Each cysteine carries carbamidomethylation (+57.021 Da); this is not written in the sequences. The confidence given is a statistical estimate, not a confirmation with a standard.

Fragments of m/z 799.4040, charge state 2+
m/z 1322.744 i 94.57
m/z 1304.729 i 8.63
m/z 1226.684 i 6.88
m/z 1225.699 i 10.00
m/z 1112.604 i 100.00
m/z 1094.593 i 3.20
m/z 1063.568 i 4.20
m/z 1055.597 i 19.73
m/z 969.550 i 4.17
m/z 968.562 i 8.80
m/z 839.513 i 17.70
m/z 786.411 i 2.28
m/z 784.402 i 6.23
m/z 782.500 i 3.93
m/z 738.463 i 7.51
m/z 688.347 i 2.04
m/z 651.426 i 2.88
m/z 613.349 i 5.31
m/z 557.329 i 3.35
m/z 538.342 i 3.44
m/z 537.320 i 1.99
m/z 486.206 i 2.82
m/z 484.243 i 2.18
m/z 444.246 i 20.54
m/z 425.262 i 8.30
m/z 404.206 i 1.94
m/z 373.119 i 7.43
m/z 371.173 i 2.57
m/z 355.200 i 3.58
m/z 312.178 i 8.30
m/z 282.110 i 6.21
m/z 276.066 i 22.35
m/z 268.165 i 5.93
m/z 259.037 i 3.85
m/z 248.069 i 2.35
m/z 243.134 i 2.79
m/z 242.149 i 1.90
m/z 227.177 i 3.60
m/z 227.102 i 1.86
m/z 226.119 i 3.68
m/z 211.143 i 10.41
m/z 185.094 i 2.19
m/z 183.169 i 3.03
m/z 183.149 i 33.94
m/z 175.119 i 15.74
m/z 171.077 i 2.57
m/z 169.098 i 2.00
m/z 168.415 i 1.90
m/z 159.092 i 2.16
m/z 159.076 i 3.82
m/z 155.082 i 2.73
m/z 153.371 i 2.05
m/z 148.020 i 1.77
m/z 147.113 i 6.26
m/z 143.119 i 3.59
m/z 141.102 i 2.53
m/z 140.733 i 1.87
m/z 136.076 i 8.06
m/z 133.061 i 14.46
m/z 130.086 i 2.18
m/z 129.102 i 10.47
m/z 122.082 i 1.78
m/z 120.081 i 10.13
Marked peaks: {"175.119": "y1", "312.178": "y2", "425.262": "y3", "538.342": "y4", "651.426": "y5", "738.463": "y6", "839.513": "y7", "968.562": "y8", "1055.597": "y9", "1112.604": "y10", "1225.699": "y11", "613.349": "y11²⁺", "1322.744": "y12", "276.066": "b2", "373.119": "b3", "486.206": "b4", "1094.593": "y10-H2O", "1304.729": "y12-H2O", "248.069": "a2", "183.149": "internal-PI-CO", "211.143": "internal-PI", "227.177": "internal-LI", "268.165": "internal-PIG", "355.200": "internal-PIGS", "371.173": "internal-CPI", "484.243": "internal-PIGSE"}
Best match: DCPIGSETSLIIHR
Match confidence: 0.99
Chemical formula: C67H112N20O23S | Mass error: +0.3 ppm | Intensity explained: 72% | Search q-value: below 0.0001 | Source protein: Membrane-associated guanylate kinase, WW and PDZ domain-containing protein 2 (MAGI2, Q86UL8) | Location: 668-681 | Species: Homo sapiens | Observed mass: 1596.793 Da | Stretches of unproven order: D1-C2

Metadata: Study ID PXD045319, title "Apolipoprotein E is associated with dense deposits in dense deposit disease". The sample analysed here came from Homo sapiens. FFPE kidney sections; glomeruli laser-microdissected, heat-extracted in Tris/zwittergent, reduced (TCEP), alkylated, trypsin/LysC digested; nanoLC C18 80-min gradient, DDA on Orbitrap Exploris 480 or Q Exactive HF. Conditions of this sample: material: laser-microdissected glomeruli (FFPE kidney biopsy). The enzyme used for digestion was trypsin.